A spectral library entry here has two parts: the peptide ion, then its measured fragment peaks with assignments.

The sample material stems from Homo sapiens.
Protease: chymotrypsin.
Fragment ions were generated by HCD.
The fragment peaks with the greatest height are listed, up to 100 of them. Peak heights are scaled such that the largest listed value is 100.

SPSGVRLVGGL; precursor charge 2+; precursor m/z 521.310
101.071 5
105.066 14
110.071 19
120.081 9
129.102 8
131.082 4
132.102 22 y_1
133.043 2
136.076 11
143.118 10
148.506 3
149.045 3
157.097 43 a_2
159.092 4
159.113 5
165.055 4
166.086 3
167.056 12
169.052 4
171.113 6 y_2-H2O
178.315 20
178.322 15
182.081 7
183.149 3
185.092 29 b_2
185.165 3 int. LV-CO
187.108 3
187.144 3
189.123 13 y_2
200.139 4
201.124 3
213.033 3
213.160 4 int. LV
220.075 3
223.064 5
224.103 2
225.043 3
228.134 5 y_3-H2O
229.155 4
239.095 3
246.145 5 y_3
248.070 5
252.110 2
254.114 3 b_3-H2O
272.124 4 b_3
299.062 29
301.059 30
311.136 3 b_4-H2O
329.128 2
341.223 4
344.977 3
346.974 8
349.204 3 b_7^2+
351.670 3
355.221 3
359.029 3
361.027 6
384.740 4
405.737 4
415.037 3
417.035 10
417.190 3
417.691 3
451.231 3
453.220 4
477.791 35 y_10^2+
510.241 10
512.301 3 p-H2O^2+
528.267 3
565.273 2
584.251 3
584.316 5 b_6
594.808 4
612.383 5
614.398 10 y_6
638.307 2
655.288 2
669.405 7 a_7
697.399 7 b_7
699.415 7
700.417 11
702.332 3
713.393 3
713.468 9 y_7
726.426 5
768.371 5
768.472 6 a_8
770.489 38 y_8
773.440 11
796.468 16 b_8
810.448 6
823.479 5
839.510 8 y_9-H2O
853.489 10 b_9
857.521 100 y_9
867.504 4
872.510 4
910.511 13 b_10
954.573 5 y_10
1015.434 3
ID confidence: good, 90%

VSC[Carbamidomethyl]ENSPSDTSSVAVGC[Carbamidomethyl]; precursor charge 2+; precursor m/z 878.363
147.529 3
148.505 9
148.510 13
148.837 3
157.035 4
163.234 4
174.089 3
176.844 4
177.621 4
178.313 13
178.320 100
179.048 39 y_1
180.069 4
184.494 3
187.108 4 b_2
202.759 4
216.692 4
218.059 5 y_2-H2O
223.513 3
233.956 4
236.070 69 y_2
238.576 4
254.203 4
275.738 4
297.786 4
305.851 5
335.138 16 y_3
340.788 4
352.428 4
362.761 4
401.166 7 int. PSDT
406.175 13 y_4
478.780 4
491.155 6 int. SC[Carbamidomethyl]EN
523.305 5
539.211 11
548.270 5
557.218 5
582.958 4
590.223 7 b_5
605.954 4
608.232 9
610.360 4
614.224 6
646.305 5
677.254 7 b_6
703.342 5
737.349 5
745.334 5
861.245 15
862.279 5
945.452 5
976.369 5 b_9
1036.612 9
1077.412 6 b_10
1080.470 5
1135.526 4
1146.447 5 b_11-H2O
1216.454 5
1233.466 21 b_12-H2O
1366.399 6
1421.579 7 b_14
1536.691 5
1621.297 5
ID confidence: firm, 99%